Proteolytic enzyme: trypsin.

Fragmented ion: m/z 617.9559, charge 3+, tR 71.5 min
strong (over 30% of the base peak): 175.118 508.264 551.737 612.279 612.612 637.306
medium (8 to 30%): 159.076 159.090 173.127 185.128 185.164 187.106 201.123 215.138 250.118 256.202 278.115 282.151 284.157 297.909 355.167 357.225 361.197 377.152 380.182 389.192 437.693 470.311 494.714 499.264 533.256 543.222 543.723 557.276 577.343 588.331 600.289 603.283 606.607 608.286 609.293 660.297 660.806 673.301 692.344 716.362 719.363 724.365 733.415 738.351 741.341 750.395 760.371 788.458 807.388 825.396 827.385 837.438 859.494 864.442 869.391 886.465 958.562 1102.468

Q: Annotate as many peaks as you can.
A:
y1 +R	175.118
y2 +W	361.197
y3 +F	508.264
y4 +E	637.306
y5 +I	750.395
y6 +N	864.442
y10++	660.297
y11++ +R	738.351
b3 +[Gln->pyro-Glu]-QQH	377.152
b4 +R	533.256
b6++ +PE	380.182
b7++ +D	437.693
b8++ +N	494.714
b9 +N	1102.468
b9++	551.737
b10++ +I	608.286
b6-H2O	741.341
b9-NH3++	543.222
precursor-NH3+++	612.279
imm. W	159.090
b9-NH3++ iso1	543.723
precursor-NH3+++ iso1	612.612

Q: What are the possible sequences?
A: [Gln->pyro-Glu]-QQHRPEDNNIEFWR
Reliability: 99%

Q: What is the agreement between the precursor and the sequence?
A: Theory gives m/z 617.9556; the error is then +0.6 ppm.

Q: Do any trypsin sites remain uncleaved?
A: None present.

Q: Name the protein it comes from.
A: Transcriptional corepressor SEUSS (SEU, Q8W234), residues 317 to 330; the same sequence is also encoded elsewhere (other genes: 4).